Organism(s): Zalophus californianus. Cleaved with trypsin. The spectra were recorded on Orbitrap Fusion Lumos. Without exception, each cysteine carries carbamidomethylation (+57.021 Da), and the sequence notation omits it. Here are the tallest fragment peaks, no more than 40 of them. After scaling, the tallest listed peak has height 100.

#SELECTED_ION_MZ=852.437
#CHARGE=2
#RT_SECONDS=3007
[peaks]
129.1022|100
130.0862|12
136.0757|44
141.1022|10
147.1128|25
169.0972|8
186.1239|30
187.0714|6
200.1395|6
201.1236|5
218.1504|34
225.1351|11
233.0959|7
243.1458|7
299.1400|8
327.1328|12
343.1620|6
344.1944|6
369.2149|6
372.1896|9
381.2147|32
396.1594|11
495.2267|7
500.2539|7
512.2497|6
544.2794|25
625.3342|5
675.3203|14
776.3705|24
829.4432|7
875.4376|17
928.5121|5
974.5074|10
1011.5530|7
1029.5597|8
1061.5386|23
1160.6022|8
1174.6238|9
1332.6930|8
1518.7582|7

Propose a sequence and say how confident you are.
GKGEGTLSVVTMYYAK
How sure: 99%

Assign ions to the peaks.
- 129.1022: y1-H2O
- 130.0862: y1-NH3
- 136.0757: immonium Y
- 147.1128: y1
- 169.0972: b2-NH3
- 186.1239: b2
- 187.0714: GE internal
- 200.1395: y2-H2O
- 201.1236: y2-NH3
- 218.1504: y2
- 225.1351: b3-H2O
- 233.0959: TM internal
- 243.1458: b3
- 299.1400: YY-CO internal
- 327.1328: YY internal
- 344.1944: a4
- 372.1896: b4
- 381.2147: y3
- 396.1594: TMY internal
- 495.2267: VTMY internal
- 512.2497: b6-H2O
- 544.2794: y4
- 625.3342: b7-H2O
- 675.3203: y5
- 776.3705: y6
- 829.4432: b9
- 875.4376: y7
- 928.5121: b10
- 974.5074: y8
- 1011.5530: b11-H2O
- 1029.5597: b11
- 1061.5386: y9
- 1160.6022: b12
- 1174.6238: y10
- 1332.6930: y12
- 1518.7582: y14

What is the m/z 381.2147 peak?
Assignment for m/z 381.2147: y3, i.e. the last 3 residues (YAK), charge 1+.

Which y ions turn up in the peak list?
y1, y2, y3, y4, y5, y6, y7, y8, y9, y10, y12 and y14.